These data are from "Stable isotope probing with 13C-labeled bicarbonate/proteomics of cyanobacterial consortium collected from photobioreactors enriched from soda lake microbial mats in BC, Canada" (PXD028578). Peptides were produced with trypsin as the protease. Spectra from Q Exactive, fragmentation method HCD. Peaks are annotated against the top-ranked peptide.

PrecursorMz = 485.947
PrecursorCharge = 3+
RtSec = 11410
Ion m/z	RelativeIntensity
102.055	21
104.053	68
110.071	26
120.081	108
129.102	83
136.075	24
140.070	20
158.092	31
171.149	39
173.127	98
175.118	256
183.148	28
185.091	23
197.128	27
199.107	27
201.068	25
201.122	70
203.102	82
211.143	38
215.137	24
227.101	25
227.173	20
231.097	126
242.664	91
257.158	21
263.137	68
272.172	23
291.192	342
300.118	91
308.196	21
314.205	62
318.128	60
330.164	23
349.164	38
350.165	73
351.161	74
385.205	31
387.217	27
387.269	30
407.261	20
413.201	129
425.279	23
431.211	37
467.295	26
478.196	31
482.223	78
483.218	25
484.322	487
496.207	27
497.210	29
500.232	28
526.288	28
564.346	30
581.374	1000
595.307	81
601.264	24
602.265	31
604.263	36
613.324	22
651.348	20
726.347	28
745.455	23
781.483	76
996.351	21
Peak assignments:
- imm(E), 102.055
- imm(M), 104.053
- y1-NH3, 158.092
- int SI-CO, 173.127
- y1, 175.118
- int LP-CO, 183.148
- int SI, 201.122
- a2, 203.102
- int LP, 211.143
- int IL, 227.173
- b2, 231.097
- y4²⁺, 242.664
- y2-NH3, 257.158
- y5²⁺, 291.192
- b3-H2O, 300.118
- int LPP, 308.196
- int SIL, 314.205
- b3, 318.128
- int ESI, 330.164
- y3, 387.269
- int PPLV, 407.261
- b4-H2O, 413.201
- b4, 431.211
- y4-NH3, 467.295
- y4, 484.322
- b5-H2O, 526.288
- y5-NH3, 564.346
- y5, 581.374
- y7, 781.483
Best candidate: TESILMSLPPLVR - 99%
Modifications: none
Chemical formula: C65H114N16O19S
Theoretical neutral mass: 1454.8167 Da
Bonds covered: 8 of 12
Neutral mass: 1454.819 Da
Order not shown by the fragments: T1-E2, L5-M6, S7-L8, L11-V12